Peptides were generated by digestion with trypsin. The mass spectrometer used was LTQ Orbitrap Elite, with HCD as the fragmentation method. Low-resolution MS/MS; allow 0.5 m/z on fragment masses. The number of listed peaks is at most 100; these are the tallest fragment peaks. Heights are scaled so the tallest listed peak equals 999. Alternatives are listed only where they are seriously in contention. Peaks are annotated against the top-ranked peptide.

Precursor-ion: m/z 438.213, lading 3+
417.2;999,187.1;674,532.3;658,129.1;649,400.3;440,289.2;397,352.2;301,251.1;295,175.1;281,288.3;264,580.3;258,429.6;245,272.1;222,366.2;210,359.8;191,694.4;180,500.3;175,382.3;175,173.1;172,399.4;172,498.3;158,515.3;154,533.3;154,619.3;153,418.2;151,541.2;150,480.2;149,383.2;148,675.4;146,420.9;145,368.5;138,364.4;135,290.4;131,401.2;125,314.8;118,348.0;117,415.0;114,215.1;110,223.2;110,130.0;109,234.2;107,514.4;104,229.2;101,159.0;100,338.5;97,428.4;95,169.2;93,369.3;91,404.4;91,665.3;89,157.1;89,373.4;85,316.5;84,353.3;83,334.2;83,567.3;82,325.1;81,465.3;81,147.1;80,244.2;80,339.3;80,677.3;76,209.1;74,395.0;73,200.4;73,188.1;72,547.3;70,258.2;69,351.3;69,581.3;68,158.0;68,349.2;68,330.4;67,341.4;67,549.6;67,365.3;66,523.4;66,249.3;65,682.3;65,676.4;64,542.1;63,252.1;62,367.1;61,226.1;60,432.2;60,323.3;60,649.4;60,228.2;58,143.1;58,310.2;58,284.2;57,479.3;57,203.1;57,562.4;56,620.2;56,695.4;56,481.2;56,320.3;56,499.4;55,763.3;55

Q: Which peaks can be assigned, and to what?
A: 157.1 y1-H2O | 175.1 y1 | 187.1 a2 | 215.1 b2 | 289.2 y2 | 310.2 y5++ | 334.2 b3-H2O | 352.2 b3 | 353.3 b3 M+1 | 400.3 y3-NH3 | 401.2 y3-NH3 M+1 | 417.2 y3 | 418.2 y3 M+1 | 465.3 b4 | 532.3 y4 | 533.3 y4 M+1 | 562.4 b5-H2O | 580.3 b5 | 581.3 b5 M+1 | 619.3 y5 | 620.2 y5 M+1 | 694.4 b6 | 695.4 b6 M+1

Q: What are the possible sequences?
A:
* TIHLDNSDQNR: 0.99

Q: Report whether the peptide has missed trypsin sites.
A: Zero.

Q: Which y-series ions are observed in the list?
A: y1, y2, y3, y4 and y5.

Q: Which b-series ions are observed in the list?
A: b2, b3, b4, b5 and b6.

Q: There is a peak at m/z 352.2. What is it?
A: The peak at m/z 352.2 is b3: the first 3 residues (TIH), charge 1+.